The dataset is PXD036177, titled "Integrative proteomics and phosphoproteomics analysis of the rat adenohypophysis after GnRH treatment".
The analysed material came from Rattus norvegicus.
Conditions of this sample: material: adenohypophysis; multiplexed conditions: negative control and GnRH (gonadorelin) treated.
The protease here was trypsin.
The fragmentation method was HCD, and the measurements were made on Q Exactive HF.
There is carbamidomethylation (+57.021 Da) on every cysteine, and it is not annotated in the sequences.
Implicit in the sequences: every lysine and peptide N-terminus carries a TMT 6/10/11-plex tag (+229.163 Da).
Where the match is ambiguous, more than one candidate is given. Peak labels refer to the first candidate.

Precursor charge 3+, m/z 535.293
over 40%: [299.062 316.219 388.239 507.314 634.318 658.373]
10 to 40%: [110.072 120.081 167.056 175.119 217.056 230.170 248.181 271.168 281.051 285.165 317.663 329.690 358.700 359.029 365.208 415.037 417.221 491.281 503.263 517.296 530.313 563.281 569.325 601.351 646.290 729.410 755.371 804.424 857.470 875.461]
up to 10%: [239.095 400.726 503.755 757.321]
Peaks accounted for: 175.119 [y1], 563.281 [y5], 634.318 [y6], 317.663 [y6(2+)], 804.424 [y8], 875.461 [y9], 530.313 [b4], 601.351 [b5], 658.373 [b6], 729.410 [b7], 857.470 [b9], 110.072 [H immonium], 230.170 [intact tag]
Ranked matches:
#1 AASAAGAAGLAGGHHR | very high
Mods: only the fixed ones
Monoisotopic mass: 1602.8542 Da
Bond coverage: 9 of 15
Source protein: General transcription factor IIE subunit 1 (Gtf2e1, A6IR94)
Location: 221-236
Order taken from the database: A1-A4, G12-H15